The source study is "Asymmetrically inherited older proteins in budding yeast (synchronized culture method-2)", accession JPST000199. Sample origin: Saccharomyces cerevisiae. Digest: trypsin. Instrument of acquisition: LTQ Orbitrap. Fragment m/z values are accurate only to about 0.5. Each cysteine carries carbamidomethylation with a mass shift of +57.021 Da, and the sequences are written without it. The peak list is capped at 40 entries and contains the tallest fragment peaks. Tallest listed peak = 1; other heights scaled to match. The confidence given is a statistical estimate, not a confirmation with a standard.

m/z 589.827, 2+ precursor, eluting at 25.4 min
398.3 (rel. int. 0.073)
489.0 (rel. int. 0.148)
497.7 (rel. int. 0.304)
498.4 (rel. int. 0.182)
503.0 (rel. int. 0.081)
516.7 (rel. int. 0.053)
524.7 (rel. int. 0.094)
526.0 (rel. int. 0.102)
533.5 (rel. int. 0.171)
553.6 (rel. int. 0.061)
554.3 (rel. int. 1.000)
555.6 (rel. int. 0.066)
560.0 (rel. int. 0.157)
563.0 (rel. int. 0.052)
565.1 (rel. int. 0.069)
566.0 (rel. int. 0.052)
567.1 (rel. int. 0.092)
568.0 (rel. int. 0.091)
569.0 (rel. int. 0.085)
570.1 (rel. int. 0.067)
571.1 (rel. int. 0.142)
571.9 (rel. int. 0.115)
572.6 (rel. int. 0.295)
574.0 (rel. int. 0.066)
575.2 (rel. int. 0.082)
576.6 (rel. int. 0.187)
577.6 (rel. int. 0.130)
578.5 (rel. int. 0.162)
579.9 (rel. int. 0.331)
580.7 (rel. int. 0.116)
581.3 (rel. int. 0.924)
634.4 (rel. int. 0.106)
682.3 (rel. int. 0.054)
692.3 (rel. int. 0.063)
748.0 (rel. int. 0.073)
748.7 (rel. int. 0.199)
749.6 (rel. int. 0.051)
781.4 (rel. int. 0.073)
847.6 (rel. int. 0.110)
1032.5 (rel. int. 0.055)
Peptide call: IAFVNHVGGHK [99%]
Formula: C54H83N17O13; Calculated monoisotopic mass: 1177.6356 Da; Matched intensity: 17%; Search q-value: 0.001; Source protein: Actin patches distal protein 1 (APD1, P38281); Organism: Saccharomyces cerevisiae; Precursor neutral mass: 1177.639 Da; Order not shown by the fragments: A2-F3, G8-H10
Peak identities:
mz,ion
398.3,y4+
497.7,y5+
533.5,y10++
634.4,y6+
748.7,y7+
749.6,y7+ isotope
847.6,y8+
1032.5,b10+